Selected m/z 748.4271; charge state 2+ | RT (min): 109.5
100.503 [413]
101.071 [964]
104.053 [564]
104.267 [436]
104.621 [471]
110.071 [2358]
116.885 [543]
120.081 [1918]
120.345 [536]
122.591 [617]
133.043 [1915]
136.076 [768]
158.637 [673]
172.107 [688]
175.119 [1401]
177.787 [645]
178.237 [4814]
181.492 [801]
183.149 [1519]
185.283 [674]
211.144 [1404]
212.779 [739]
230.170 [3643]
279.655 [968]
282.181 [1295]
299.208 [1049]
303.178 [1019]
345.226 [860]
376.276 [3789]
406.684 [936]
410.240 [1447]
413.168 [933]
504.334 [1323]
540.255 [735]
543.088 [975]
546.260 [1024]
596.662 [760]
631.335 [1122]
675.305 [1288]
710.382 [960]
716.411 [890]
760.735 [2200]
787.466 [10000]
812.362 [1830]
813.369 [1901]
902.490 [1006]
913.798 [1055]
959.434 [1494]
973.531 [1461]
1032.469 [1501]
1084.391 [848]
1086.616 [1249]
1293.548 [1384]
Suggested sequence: PLAQLADPWQK(tmt)
Certainty: 99%
Close rivals: nothing close
PTMs: a TMT 6/10/11-plex tag on K11
Molecular formula: C67[13C]4H111N16[15N]O18
Monoisotopic mass: 1494.8398 Da
Intensity explained: 38%
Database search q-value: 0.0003
From protein: Ribosomal protein S6 kinase (EIF1AX, A0ABI7VY58)
Position in protein: 2-12
Taxon: Felis catus
Stretches of unproven order: P1-L2, P8-W9
Fragment annotation: 101.071: imm Q, 183.149: a2, 211.144: b2, 230.170: whole tag, 282.181: b3, 376.276: y1, 410.240: b4, 504.334: y2, 787.466: y4, 902.490: y5, 973.531: y6, 1086.616: y7

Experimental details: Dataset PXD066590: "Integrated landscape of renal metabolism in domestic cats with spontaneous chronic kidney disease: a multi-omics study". Derived from Felis catus. Experimental condition: material: kidney medulla. Cleavage enzyme: trypsin. Acquired on Orbitrap Fusion Lumos.